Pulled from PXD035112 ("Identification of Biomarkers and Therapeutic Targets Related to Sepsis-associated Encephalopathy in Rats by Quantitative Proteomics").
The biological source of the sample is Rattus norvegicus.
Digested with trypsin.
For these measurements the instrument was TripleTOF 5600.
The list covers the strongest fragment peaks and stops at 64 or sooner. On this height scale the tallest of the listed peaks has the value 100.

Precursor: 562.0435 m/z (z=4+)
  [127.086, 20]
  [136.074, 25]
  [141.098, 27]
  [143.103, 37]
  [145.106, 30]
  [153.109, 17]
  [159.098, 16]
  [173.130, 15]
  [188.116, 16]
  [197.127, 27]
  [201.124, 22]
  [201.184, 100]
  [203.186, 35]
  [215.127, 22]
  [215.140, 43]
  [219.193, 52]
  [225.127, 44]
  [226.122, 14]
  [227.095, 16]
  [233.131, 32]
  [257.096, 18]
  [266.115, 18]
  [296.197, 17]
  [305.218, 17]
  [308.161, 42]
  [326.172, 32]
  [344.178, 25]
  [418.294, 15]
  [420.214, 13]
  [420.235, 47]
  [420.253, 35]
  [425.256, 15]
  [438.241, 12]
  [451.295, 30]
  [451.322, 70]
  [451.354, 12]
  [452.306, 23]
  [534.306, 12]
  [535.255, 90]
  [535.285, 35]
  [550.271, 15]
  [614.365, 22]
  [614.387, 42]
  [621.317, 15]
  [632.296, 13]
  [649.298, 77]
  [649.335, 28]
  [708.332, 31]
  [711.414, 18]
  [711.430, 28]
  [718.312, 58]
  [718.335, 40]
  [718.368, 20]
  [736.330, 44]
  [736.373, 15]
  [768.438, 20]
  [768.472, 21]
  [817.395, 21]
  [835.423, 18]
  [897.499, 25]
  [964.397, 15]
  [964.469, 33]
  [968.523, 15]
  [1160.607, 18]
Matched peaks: 451.322 y1; 614.387 y2; 711.430 y3; 897.499 y5; 968.523 y6; 534.306 y7 2+; 420.235 b1; 649.298 b3; 736.330 b4; 835.423 b5; 964.469 b6; 718.335 b4-H2O; 817.395 b5-H2O; 621.317 a3; 136.074 imm. Y
Rank 1: [iTRAQ8plex]-DDNSVELTVAEGPYK[iTRAQ8plex]
Match probability: 99%
PTMs: an iTRAQ 8-plex tag on the N-terminus and an iTRAQ 8-plex tag on K15
Molecular formula: C84[13C]14H157N23[15N]2O34
Calculated mass: 2244.1735 Da
Error: -12.7 ppm
Bond coverage: 11 of 14
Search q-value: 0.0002
Protein: Glucosidase II alpha subunit (Ganab, D3ZAN3)
Residues whose order the peaks leave open: D2-N3, L7-T8, E11-G12